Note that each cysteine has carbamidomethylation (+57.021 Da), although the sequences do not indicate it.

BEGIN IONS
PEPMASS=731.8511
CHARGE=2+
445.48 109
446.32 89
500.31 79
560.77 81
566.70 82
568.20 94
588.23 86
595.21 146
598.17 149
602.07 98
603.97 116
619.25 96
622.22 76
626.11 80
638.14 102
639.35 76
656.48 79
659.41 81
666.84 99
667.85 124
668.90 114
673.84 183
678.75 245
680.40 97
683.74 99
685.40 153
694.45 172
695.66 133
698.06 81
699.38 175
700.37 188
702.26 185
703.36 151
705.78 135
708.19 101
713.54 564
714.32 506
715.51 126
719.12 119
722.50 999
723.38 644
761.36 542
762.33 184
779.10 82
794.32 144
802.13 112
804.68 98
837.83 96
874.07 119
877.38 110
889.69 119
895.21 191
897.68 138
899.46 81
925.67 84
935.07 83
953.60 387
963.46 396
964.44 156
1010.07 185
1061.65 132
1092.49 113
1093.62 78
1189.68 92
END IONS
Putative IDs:
- LGSNQSDPMSLSAR: 60%
Ion assignments: precursor-H2O++ 722.50; y7+ 761.36; y9+ 963.46; b7+ 702.26; y7+ isotope 762.33; y9+ isotope 964.44; b5+ 500.31

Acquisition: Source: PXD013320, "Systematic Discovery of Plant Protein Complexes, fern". Biological source: Ceratopteris richardii. Conditions of this sample: run type: fraction series; material: frond extract; extract: native extract, size exclusion chromatography. Peptides were generated by digestion with trypsin. MS/MS acquired on Orbitrap Fusion. Fragment masses are of low resolution, good to about 0.5 m/z.